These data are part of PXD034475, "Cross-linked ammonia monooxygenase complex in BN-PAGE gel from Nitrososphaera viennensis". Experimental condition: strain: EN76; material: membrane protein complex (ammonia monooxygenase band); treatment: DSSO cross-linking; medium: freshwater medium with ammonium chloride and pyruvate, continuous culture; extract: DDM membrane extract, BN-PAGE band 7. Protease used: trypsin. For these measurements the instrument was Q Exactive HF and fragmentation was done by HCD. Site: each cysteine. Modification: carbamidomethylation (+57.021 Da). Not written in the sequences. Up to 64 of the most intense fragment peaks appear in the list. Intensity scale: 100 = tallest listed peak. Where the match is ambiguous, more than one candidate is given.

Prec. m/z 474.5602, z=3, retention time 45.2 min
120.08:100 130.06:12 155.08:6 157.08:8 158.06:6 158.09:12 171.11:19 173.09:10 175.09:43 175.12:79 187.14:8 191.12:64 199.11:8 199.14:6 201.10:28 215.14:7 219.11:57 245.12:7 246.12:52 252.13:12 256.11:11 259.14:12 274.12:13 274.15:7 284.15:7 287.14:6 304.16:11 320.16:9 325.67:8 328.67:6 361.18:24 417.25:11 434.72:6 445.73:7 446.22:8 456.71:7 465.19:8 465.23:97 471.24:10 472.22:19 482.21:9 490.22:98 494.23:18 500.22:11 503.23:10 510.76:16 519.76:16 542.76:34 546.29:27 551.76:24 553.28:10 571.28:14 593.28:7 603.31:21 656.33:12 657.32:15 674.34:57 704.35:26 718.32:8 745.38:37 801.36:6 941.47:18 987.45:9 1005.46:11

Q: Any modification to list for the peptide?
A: Yes. Modification(s): oxidation on M7.

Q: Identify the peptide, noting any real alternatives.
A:
1. FATPPGM[Oxidation]TIEADR [very strong, 99%]

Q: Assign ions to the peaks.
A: y1 +R 175.12 | y3 +AD 361.18 | y4 +E 490.22 | y5 +I 603.31 | y6 +T 704.35 | y9 +PGM[Oxidation] 1005.46 | y9²⁺ 503.23 | y10²⁺ +P 551.76 | b2 +FA 219.11 | b3 +T 320.16 | b6 +PPG 571.28 | b7 +M[Oxidation] 718.32 | y1-NH3 158.09 | y4-H2O 472.22 | y9-CH4SO 941.47 | y9-H2O 987.45 | y9-CH4SO²⁺ 471.24 | y9-H2O²⁺ 494.23 | y10-CH4SO²⁺ 519.76 | y10-H2O²⁺ 542.76 | y11-H2O²⁺ 593.28 | b2-H2O 201.10 | b6-H2O 553.28 | b8-H2O 801.36 | a2 191.12 | internal PG 155.08 | internal TP-CO 171.11 | internal AT 173.09 | internal TI-CO 187.14 | internal TP 199.11 | internal TI 215.14 | internal PPG 252.13 | internal PPGM[Oxidation]T 500.22 | imm. F 120.08

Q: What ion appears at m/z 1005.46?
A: At m/z 1005.46 the ion is y9, which denotes the last 9 residues (PGMTIEADR), charge 1+.

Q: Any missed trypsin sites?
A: Count: 0.